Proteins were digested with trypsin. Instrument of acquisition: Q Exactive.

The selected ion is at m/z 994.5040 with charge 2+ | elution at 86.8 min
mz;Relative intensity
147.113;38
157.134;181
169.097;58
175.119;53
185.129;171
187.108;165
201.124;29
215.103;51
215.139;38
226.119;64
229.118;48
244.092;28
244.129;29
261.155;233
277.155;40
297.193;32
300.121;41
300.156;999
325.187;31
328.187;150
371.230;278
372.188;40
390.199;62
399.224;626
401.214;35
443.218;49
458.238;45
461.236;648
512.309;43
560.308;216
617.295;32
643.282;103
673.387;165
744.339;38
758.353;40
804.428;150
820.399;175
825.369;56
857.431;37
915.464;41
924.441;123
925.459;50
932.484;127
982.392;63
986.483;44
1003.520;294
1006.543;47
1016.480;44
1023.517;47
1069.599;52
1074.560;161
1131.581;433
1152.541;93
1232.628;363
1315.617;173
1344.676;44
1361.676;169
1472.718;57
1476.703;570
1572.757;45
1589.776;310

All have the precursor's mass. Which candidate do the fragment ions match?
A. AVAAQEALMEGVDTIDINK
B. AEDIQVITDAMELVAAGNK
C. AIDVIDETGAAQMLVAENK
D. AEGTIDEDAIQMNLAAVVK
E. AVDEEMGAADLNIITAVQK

Answer: C

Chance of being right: 99%
Annotation:
b3 300.156
y4 461.236
b4 399.224
y14 1476.703
y11 1131.581
y12 1232.628
y15 1589.776
y9 1003.520
a4 371.230
y2 261.155
y5 560.308
a2 157.134
b13 1315.617
b2 185.129
y13 1361.676
y6 673.387
DV-CO internal 187.108
y10 1074.560
IDV internal 328.187
y7 804.428
y8 932.484
y3 390.199
DV internal 215.103
ID internal 229.118
y15-NH3 1572.757
b5 512.309
y8-NH3 915.464
y3-H2O 372.188
y1 147.113
b8 857.431
ID-CO internal 201.124
y2-NH3 244.129
EN internal 244.092